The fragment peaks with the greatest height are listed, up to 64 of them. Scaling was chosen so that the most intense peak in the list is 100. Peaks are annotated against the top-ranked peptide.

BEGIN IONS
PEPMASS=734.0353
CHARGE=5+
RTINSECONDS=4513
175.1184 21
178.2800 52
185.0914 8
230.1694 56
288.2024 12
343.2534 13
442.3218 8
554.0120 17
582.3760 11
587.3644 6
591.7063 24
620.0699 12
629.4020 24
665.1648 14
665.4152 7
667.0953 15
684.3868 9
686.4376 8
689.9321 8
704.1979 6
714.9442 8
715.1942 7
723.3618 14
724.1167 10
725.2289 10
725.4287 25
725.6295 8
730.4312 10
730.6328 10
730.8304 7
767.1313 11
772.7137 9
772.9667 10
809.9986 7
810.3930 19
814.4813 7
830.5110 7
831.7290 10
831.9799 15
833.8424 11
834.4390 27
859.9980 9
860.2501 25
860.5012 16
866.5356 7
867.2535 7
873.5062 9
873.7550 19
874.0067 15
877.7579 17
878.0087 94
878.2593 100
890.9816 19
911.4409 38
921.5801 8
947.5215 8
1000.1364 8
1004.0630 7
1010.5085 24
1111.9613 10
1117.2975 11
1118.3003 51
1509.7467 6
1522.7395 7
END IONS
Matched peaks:
ion	m/z
y1	175.1184
cleaved tag	230.1694
b1	343.2534
b2	442.3218
b9+++	554.0120
b7++	587.3644
b10+++	591.7063
b11+++	629.4020
b12+++	667.0953
y11++	684.3868
y7	723.3618
b14+++	724.1167
p-H2O^5	730.4312
p-NH3^5	730.6328
p-NH3^5 isotope	730.8304
b15+++	767.1313
y8	810.3930
b9++	830.5110
y14++	834.4390
y15++	890.9816
y9	911.4409
y16++	947.5215
b12++	1000.1364
y17++	1004.0630
y10	1010.5085
Peptide: (tmt)-LVTSK(tmt)GEK(tmt)ELLIGNEK(tmt)VTSGSTTTTR
Confidence in the match: secure
Other contenders: none in contention
Mods: a TMT 6/10/11-plex tag on the N-terminus, a TMT 6/10/11-plex tag on K5, a TMT 6/10/11-plex tag on K8 and a TMT 6/10/11-plex tag on K16
Calculated mass: 3665.1386 Da
Precursor error: +0.4 ppm
Matched intensity: 38%
Neutral mass: 3665.140 Da
Residues whose order the peaks leave open: T3-E7, K8-E9, G13-N14, G20-T25

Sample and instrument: Species in the dataset: Canis lupus familiaris and Angiostrongylus vasorum. Sample conditions: material: plasma (citrate); health: healthy; tmt channels: Angiostrongylus vasorum ESP-treated and PBS control, 5 dogs each; extract: post-polymer N-terminal peptides (TAILS). The proteins were cleaved with trypsin. How were the spectra acquired? On Orbitrap Fusion Lumos, using HCD.